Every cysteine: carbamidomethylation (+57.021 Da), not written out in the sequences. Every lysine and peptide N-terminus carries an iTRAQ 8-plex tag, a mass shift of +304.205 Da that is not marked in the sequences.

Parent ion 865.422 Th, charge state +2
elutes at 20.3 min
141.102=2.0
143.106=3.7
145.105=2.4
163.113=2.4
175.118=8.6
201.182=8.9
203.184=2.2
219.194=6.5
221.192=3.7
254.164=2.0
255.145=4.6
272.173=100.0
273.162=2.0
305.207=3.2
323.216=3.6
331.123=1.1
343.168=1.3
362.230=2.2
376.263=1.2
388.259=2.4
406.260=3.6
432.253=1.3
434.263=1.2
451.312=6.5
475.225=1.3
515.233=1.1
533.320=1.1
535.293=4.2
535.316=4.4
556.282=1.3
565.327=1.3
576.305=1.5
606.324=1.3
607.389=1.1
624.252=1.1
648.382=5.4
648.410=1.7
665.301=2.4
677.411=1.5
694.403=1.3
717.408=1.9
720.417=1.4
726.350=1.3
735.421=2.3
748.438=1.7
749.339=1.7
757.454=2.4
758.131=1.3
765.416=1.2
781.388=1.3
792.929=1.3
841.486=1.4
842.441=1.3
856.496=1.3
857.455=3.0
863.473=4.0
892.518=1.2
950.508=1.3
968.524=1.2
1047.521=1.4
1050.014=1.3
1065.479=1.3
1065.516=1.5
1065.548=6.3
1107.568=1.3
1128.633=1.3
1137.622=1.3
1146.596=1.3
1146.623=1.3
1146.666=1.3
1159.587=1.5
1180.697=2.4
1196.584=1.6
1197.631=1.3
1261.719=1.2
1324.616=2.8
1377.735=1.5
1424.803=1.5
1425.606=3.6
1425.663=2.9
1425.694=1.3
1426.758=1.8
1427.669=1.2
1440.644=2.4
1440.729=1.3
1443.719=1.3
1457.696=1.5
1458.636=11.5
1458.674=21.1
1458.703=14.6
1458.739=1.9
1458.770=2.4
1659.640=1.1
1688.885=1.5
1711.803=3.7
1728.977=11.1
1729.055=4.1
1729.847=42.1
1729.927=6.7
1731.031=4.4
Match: TELSQSDMFDPR 99%
PTMs: only the fixed ones
Calculated mass: 1728.8296 Da
Intensity explained: 41%
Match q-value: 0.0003
Peak assignments: y1+ 175.118, y2-NH3+ 255.145, y2+ 272.173, QSD internal 331.123, b1+ 406.260, b2+ 535.293, b3+ 648.382, y5+ 665.301, b4-H2O+ 717.408, b4+ 735.421, b5+ 863.473, b6+ 950.508, b7-H2O+ 1047.521, b7+ 1065.548, b8+ 1196.584, b10-H2O+ 1440.644, b10+ 1458.674

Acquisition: Sample source (organism): Arachis hypogaea. The sample: run type: fraction series; material: shell; extract: high-pH reversed-phase peptide fraction; itraq channels: mixed treatment conditions. The sample was digested using trypsin. Spectra from TripleTOF 5600.